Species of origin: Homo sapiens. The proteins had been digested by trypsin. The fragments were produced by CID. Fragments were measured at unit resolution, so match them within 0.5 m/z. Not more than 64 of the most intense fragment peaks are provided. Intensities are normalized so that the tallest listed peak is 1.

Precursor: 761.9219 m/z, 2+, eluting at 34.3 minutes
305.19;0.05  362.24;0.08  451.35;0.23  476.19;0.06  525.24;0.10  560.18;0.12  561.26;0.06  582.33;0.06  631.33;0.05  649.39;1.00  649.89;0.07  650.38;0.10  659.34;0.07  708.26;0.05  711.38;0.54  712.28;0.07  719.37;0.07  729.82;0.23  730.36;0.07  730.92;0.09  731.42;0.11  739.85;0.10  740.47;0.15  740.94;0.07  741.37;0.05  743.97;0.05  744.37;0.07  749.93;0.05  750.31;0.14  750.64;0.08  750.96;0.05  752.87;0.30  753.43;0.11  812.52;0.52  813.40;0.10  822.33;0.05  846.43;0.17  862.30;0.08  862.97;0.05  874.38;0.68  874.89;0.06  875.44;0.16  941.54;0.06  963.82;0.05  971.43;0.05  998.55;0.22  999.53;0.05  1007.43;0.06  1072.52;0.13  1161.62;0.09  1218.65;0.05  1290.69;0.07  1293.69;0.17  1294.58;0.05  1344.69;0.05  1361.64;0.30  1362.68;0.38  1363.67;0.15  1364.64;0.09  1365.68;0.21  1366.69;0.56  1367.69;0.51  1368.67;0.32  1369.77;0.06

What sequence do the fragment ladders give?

Precursor neutral mass is 1521.829 Da (m/z 761.9219, charge state 2+).

y ladder as read from the C-terminus, with water plus a proton (19.018) as the base:
y1 451.35: +432.33 = K(+304.21)
y3 649.39: +198.04 = possibly P + T, or V + V
y4 812.52: +163.13 = Y
y5 941.54: +129.02 = E
y6 998.55: +57.01 = G
y7 1161.62: +163.07 = Y
Between the last y ion and the whole peptide (MH+): 361.22 = G with the terminal +304.21

Start at 1.007 (a proton) and follow the b series from the N-terminus:
b1 362.24: +361.23 = G with the terminal +304.21
b2 525.24: +163.00 = Y
b3 582.33: +57.09 = G
b4 711.38: +129.05 = E
b5 874.38: +163.00 = Y
b6 971.43: +97.05 = P
b7 1072.52: +101.09 = T
Going from the last b ion to the whole peptide (MH+ minus water): 432.31 = K(+304.21)

Match: (tmtpro)-GYGEYPTK(tmtpro), calculated mass 1521.832 Da.

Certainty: 99%
Fragment ions: b1 (362.24) | y1 (451.35) | b2 (525.24) | b3 (582.33) | y3-H2O (631.33) | y3 (649.39) | b4 (711.38) | b4 isotope (712.28) | precursor-H2O 2+ (752.87) | y4 (812.52) | y4 isotope (813.40) | a5 (846.43) | b5 (874.38) | y5 (941.54) | b6 (971.43) | y6 (998.55) | y6 isotope (999.53) | b7 (1072.52) | y7 (1161.62)